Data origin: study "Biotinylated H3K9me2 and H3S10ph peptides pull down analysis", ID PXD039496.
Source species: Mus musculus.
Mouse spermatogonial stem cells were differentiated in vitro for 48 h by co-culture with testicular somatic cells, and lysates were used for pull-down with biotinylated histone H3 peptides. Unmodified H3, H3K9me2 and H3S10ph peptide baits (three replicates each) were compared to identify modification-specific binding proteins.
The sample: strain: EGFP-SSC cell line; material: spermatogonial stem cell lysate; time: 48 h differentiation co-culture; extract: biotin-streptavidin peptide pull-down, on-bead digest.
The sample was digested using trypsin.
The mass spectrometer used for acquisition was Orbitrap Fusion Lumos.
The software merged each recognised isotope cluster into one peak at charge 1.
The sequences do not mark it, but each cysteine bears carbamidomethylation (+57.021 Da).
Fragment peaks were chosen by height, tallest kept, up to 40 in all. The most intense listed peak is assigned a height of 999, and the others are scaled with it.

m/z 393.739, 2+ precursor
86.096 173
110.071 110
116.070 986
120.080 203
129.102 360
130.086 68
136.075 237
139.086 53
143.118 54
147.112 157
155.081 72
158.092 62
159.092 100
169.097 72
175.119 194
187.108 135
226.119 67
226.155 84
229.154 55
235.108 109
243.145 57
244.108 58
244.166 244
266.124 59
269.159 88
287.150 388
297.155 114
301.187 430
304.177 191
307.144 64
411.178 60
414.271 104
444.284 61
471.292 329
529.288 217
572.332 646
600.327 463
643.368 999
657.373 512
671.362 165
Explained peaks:
  147.112 y_1 +K
  244.166 y_2 +P
  301.187 y_3 +G
  414.271 y_4 +L
  471.292 y_5 +G
  657.373 y_6 +W
  243.145 b_4^2+
  129.102 y_1-18
  130.086 y_1-17
  226.155 y_2-18
  86.096 immonium L/I
  159.092 immonium W
Candidate sequences: {"KWGLGPK at M+1": "fairly confident"}
Mods: none
Formula: C38H60N10O8
Calculated mass: 784.4596 Da
Intensity explained: 30%
Bond coverage: 6 of 6
Measured neutral mass: 785.463 Da (M+1 peak)